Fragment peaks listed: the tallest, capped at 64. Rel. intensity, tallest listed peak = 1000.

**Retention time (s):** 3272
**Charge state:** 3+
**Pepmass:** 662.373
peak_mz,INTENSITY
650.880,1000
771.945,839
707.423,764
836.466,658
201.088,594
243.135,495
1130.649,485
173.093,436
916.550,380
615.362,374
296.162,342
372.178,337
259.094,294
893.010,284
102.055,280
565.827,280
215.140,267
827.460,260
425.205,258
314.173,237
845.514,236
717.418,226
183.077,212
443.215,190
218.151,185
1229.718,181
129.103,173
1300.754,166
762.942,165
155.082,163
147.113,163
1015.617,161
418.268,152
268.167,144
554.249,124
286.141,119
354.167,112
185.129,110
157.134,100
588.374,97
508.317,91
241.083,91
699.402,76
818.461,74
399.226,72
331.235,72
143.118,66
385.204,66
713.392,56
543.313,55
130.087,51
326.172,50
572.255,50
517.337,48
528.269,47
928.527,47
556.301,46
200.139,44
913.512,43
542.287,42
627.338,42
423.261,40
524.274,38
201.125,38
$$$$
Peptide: EALEEIAVDVAKEAVSLAK (almost certain)
PTMs: none
Elemental formula: C87H149N21O31
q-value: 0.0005
Taxon: Methanococcus maripaludis
Peptide ends: one end was not made by the enzyme
Order not fixed by the main ion series: none
Fragment annotation: {"a1": 102.055, "y1-H2O": 129.103, "y1-NH3": 130.087, "y1": 147.113, "AL-CO internal": 157.134, "a2": 173.093, "b2-H2O": 183.077, "AL internal": 185.129, "y2-H2O": 200.139, "b2": 201.088, "y2-NH3": 201.125, "LE-CO internal": 215.140, "y2": 218.151, "EE-H2O internal": 241.083, "LE internal": 243.135, "EE internal": 259.094, "AVD internal": 286.141, "b3-H2O": 296.162, "b3": 314.173, "y3": 331.235, "LEE-H2O internal": 354.167, "LEE internal": 372.178, "IAVD internal": 399.226, "y4": 418.268, "y8++": 423.261, "b4-H2O": 425.205, "b4": 443.215, "y10++": 508.317, "y5": 517.337, "b5-H2O": 554.249, "y11++": 565.827, "b5": 572.255, "y6": 588.374, "y12++": 615.362, "y13++": 650.880, "y7-H2O": 699.402, "y14++": 707.423, "y7": 717.418, "y15-H2O++": 762.942, "y15++": 771.945, "y16-H2O++": 827.460, "y16++": 836.466, "y8": 845.514, "y17++": 893.010, "y9": 916.550, "y18++": 928.527, "y10": 1015.617, "y11": 1130.649, "y12": 1229.718, "y13": 1300.754}

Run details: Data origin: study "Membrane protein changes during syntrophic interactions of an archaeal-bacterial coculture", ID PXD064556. The study covers Nitratidesulfovibrio vulgaris str. Hildenborough and Methanococcus maripaludis S2. Recorded for this sample: material: whole cells; medium: CCMA medium, anaerobic, 37 °C; time: stationary phase. The digest was prepared with trypsin. Instrument: Orbitrap Exploris 480, HCD.